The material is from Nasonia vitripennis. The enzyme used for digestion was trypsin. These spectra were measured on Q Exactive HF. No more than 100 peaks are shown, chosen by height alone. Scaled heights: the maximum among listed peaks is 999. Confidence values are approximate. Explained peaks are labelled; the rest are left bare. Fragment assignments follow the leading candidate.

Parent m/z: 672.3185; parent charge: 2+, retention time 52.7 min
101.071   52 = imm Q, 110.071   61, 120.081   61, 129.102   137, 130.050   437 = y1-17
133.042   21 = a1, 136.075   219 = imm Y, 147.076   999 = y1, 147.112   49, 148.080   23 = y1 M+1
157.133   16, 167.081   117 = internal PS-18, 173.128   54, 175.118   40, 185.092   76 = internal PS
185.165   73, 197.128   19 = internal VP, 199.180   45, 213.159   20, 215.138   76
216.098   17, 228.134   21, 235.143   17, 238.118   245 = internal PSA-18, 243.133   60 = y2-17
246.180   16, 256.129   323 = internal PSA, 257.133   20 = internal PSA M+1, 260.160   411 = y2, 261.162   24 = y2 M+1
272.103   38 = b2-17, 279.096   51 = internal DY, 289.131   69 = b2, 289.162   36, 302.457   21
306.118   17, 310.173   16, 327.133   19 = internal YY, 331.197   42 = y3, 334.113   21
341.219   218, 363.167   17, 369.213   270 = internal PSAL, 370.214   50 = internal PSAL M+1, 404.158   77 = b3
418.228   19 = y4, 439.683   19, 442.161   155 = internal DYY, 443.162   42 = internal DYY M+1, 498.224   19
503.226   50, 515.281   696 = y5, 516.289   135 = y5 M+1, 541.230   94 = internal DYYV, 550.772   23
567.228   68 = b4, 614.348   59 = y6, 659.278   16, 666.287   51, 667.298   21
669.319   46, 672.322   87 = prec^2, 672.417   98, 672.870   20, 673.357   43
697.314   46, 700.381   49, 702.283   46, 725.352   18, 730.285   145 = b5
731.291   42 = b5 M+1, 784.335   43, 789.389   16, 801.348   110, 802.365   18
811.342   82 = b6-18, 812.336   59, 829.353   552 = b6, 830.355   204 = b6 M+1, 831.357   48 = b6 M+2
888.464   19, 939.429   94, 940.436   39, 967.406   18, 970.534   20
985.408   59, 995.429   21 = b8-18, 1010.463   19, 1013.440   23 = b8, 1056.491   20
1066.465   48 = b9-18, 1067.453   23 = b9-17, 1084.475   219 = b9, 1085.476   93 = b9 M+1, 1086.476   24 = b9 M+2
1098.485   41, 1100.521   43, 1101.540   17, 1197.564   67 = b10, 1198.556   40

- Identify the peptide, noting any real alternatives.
  C(cam)KDYYVPSALQ
Reliability: 95%

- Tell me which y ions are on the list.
  y1, y2, y3, y4, y5 and y6.

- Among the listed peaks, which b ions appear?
  b2, b3, b4, b5, b6, b8, b9 and b10.